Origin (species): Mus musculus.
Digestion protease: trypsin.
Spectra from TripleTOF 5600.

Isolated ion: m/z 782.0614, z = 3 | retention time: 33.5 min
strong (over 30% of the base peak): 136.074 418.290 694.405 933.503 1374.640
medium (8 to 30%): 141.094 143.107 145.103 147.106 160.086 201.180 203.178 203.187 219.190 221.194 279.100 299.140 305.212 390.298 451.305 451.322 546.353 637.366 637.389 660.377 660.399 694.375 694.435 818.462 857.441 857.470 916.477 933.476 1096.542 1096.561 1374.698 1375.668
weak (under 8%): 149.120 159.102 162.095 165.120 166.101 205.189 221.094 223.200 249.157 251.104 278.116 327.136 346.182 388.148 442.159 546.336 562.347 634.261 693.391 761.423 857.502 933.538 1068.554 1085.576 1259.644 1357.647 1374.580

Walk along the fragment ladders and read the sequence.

Converting the precursor at m/z 782.0614 (3+) to neutral mass gives 2343.162 Da.

y ladder, starting at 19.018 for water plus a proton, read from the C-terminus:
y1 451.322: +432.304 = K(+304.21)
y(n) 637.389: +186.067 = possibly W, or A + D, or E + G (order not shown)
y(n) 694.405: +57.016 = G
y(n) 857.470: +163.065 = Y
y(n) 1085.576: +228.106 = possibly D + L/I, or E + V, or M + P (order not shown)
The last y ion falls 1258.59 short of MH+, which corresponds to a gap (residues unknown)

b series, reading in from the N-terminus, initial value a proton (1.007):
b1 418.290: +417.283 = L/I with the terminal +304.21
b2 546.353: +128.063 = Q
b3 660.399: +114.046 = N
b5 818.462: +158.063 = possibly A + S, or G + T (order not shown)
b6 933.503: +115.041 = D
b7 1096.561: +163.058 = Y
b8 1259.644: +163.083 = Y

These steps get as far as [iTRAQ8plex]-LQN<gap 158.063>DYY<gap 228.106>YG<gap 186.067>K[iTRAQ8plex], leaving the gaps open. Read L as L or I.

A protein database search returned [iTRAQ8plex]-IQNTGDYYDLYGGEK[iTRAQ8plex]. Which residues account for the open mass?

The gap of 158.063 is TG, calculated 158.069.
The gap of 228.106 is DL, calculated 228.111.
The gap of 186.067 is GE, calculated 186.064.
Peptide mass: 2343.184 Da (calculated).

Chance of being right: 99%
Peak assignments: 136.074 is immonium Y | 221.094 is internal-YG | 251.104 is internal-DY-CO | 278.116 is internal-YGG | 279.100 is internal-DY | 299.140 is internal-YY-CO | 305.212 is whole tag | 327.136 is internal-YY | 388.148 is internal-NTGD | 390.298 is a1 | 418.290 is b1 | 442.159 is internal-DYY | 451.322 is y1 | 546.353 is b2 | 562.347 is y2-H2O | 637.389 is y3 | 660.399 is b3 | 694.405 is y4 | 818.462 is b5 | 857.470 is y5 | 916.477 is b6-NH3 | 933.503 is b6 | 1068.554 is y7-NH3 | 1085.576 is y7 | 1096.561 is b7 | 1259.644 is b8 | 1357.647 is b9-NH3 | 1374.640 is b9